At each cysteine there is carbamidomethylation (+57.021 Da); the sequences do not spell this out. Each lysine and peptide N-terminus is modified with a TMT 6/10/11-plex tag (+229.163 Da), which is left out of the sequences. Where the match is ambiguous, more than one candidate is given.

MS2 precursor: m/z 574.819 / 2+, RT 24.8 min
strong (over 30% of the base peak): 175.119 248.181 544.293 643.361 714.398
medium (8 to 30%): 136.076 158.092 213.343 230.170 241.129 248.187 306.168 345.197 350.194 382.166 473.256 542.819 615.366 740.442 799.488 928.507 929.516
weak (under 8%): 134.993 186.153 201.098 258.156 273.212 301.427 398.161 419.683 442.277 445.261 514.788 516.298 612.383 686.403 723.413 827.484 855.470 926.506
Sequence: DQAVAIM(+15.99)R (secure, 99%)
PTMs: oxidation on M7; Formula: C45[13C]4H86N13[15N]O15S; Theoretical neutral mass: 1147.6222 Da; Matched intensity: 54%; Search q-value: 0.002; Source protein: Dipeptidase 1 (Dpep1, P31428); Protein positions: 21-28; Protein's organism: Mus musculus; Observed mass: 1147.623 Da; Order not fixed by the main ion series: none
Peak annotations: 175.119: y1; 345.197: b1; 473.256: b2; 544.293: b3; 643.361: b4; 714.398: b5; 827.484: b6; 158.092: y1-NH3; 258.156: y2-CH4SO; 442.277: y4-CH4SO; 612.383: y6-CH4SO; 740.442: y7-CH4SO; 445.261: a2; 516.298: a3; 615.366: a4; 686.403: a5; 799.488: a6; 542.819: precursor-CH4SO 2+; 230.170: whole tag

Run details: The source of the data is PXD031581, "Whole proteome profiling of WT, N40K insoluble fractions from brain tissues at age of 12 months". The sample originates from Mus musculus. The sample: run type: fraction series; material: hippocampus; time: 12 months of age; extract: RIPA-insoluble fraction (8 M urea, 2% SDS); tmt mix: wild type and N40K transgenic; fraction: 36. Protein cleavage by trypsin. Fragmentation: HCD; instrument: Q Exactive HF.